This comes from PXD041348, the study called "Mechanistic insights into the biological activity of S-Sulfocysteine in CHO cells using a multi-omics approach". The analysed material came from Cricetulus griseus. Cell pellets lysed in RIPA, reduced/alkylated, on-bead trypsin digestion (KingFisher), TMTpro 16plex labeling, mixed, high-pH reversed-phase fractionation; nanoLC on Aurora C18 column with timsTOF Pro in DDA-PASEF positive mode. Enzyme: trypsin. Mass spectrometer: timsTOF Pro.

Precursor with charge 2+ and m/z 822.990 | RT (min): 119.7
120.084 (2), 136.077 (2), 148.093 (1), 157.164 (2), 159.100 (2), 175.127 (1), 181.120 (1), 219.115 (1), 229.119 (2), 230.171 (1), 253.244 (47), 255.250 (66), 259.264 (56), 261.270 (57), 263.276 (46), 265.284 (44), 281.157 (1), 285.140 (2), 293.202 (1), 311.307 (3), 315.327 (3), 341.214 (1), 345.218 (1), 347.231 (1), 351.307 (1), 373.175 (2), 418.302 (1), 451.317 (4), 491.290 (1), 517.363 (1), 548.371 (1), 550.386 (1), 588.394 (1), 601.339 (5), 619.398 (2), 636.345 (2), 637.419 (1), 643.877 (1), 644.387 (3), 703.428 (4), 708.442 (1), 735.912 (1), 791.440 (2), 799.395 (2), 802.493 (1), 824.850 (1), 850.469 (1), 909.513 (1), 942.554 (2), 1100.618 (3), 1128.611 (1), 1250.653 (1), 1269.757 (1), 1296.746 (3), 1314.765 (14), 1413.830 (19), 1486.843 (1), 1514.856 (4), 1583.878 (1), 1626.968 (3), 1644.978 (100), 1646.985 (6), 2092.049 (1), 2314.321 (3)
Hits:
1. [TMTpro]-IVADFSASVK[TMTpro] [90%]
Elemental formula: C63[13C]14H127N13[15N]4O21
Calculated monoisotopic mass: 1643.9744 Da
Share of listed intensity explained: 21%
Stretches of unproven order: F5-A7
Fragment assignments: y1 (451.317); y2 (550.386); y3 (637.419); y6 (942.554); y8 (1128.611); b1 (418.302); b2 (517.363); b3 (588.394); b4 (703.428); y3-H2O (619.398); precursor (1644.978)